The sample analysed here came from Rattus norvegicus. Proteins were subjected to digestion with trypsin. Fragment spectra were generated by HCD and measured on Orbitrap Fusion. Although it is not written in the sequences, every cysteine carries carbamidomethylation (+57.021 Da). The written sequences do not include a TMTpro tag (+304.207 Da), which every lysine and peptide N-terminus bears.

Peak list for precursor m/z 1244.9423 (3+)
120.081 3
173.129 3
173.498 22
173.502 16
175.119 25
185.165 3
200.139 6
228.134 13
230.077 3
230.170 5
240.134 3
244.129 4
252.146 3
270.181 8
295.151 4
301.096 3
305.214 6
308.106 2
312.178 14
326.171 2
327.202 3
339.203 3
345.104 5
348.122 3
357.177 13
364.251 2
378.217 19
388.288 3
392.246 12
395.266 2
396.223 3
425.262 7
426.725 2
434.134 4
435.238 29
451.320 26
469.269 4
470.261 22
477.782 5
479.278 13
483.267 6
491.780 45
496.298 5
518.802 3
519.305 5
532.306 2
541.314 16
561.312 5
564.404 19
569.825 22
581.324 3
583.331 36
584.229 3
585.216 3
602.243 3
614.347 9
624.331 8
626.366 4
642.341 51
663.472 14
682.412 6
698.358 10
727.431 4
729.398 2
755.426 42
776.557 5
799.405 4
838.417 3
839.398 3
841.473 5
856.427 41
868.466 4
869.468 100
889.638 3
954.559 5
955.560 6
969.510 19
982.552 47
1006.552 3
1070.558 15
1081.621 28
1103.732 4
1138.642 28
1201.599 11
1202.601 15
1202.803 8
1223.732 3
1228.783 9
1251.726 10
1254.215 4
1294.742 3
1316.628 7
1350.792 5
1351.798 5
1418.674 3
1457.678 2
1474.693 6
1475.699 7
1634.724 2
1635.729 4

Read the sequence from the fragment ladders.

The precursor at m/z 1244.9423 with charge 3+ has a neutral mass of 3731.805 Da.

Take water plus a proton (19.018) as the start and read the y series from the C-terminus:
y1 175.119: +156.101 = R
y2 312.178: +137.059 = H
y3 425.262: +113.084 = L/I
y4 496.298: +71.036 = A
y5 583.331: +87.033 = S
y6 698.358: +115.027 = D
y7 799.405: +101.047 = T
y8 856.427: +57.022 = G
y9 969.510: +113.083 = L/I
y10 1070.558: +101.048 = T
y11 1201.599: +131.041 = M
y12 1316.628: +115.029 = D
y14 1474.693: +158.065 = possibly A + S, or G + T (order not shown)
y15 1634.724: +160.031 = C(+57.02)
Subtract the last y ion from the whole peptide (MH+): 2098.09 = an open gap

Stepping through the b ions from the N-terminus, beginning from a proton (1.007):
b1 392.246: +391.239 = S with the terminal +304.21
b2 479.278: +87.032 = S
b3 642.341: +163.063 = Y
b4 755.426: +113.085 = L/I
b5 869.468: +114.042 = N
b6 982.552: +113.084 = L/I
b7 1081.621: +99.069 = V
b8 1138.642: +57.021 = G
b9 1251.726: +113.084 = L/I
b10 1350.792: +99.066 = V

b 1350.792 plus y 1634.724 differs from the neutral mass plus two protons by 748.30 = an open gap

These steps get as far as SSYLNLVGLV<748.30>C<158.065>DMTLGTDSALHR, leaving the gaps open. L = Leu or Ile.

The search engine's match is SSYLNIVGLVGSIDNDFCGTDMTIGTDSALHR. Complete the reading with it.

748.30: GSIDNDF, 748.303 by calculation
158.065: GT, 158.069 by calculation
Calculated mass 3731.810 Da; observed 3731.805 Da.

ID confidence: very strong
Identified fragments:
immonium F 120.081
y1 175.119
internal-LN-CO 200.139
internal-LN 228.134
internal-DN 230.077
internal-VGS 244.129
internal-IVG 270.181
y2-NH3 295.151
intact tag 305.214
internal-FC 308.106
y2 312.178
internal-NIV 327.202
internal-DND 345.104
internal-TDM 348.122
a1 364.251
b1 392.246
y3 425.262
internal-CGTD 434.134
b2 479.278
y4 496.298
y5 583.331
a3 614.347
b3-H2O 624.331
b3 642.341
y6 698.358
a4 727.431
b4 755.426
y7 799.405
y8-H2O 838.417
y8-NH3 839.398
a5 841.473
y8 856.427
b5 869.468
a6 954.559
y9 969.510
b6 982.552
y10 1070.558
b7 1081.621
b8 1138.642
y11 1201.599
y11 isotope 1202.601
a9 1223.732
b9 1251.726
y12 1316.628
b10 1350.792
b10 isotope 1351.798
y14-NH3 1457.678
y14 1474.693
y14 isotope 1475.699
y15 1634.724
y15 isotope 1635.729